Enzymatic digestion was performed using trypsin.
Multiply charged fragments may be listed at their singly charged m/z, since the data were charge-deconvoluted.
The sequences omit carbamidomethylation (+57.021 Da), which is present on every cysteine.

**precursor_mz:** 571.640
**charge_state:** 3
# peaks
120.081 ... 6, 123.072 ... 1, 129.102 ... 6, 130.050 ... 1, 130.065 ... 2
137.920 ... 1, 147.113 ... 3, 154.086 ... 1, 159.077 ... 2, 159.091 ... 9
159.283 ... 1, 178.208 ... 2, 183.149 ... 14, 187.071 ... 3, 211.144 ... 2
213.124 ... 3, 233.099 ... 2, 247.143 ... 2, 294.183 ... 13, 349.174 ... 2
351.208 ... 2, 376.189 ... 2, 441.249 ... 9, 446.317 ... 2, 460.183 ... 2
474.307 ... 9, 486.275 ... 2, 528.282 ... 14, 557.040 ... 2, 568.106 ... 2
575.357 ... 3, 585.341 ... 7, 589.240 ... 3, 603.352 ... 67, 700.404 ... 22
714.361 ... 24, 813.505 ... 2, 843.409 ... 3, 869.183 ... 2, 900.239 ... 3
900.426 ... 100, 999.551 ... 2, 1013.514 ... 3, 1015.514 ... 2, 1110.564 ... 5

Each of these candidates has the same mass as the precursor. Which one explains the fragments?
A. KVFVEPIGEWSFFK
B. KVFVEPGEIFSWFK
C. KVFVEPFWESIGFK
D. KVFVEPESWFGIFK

Chosen: A (KVFVEPIGEWSFFK). Tally of matched b and y ions: 13 for A, 9 for B, 8 for C and 7 for D.

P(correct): 0.99
Peak annotations: F immonium at 120.081, y1-H2O at 129.102, y1 at 147.113, internal GE-CO at 159.077, W immonium at 159.091, internal GE at 187.071, b2-NH3 at 211.144, internal VF at 247.143, y2 at 294.183, y5-NH3++ at 349.174, internal FVE at 376.189, y3 at 441.249, internal GEWS at 460.183, b4 at 474.307, y4 at 528.282, a5 at 575.357, b5-H2O at 585.341, b5 at 603.352, b6 at 700.404, y5 at 714.361, y6 at 843.409, y7 at 900.426, b9 at 999.551, y8 at 1013.514, y9 at 1110.564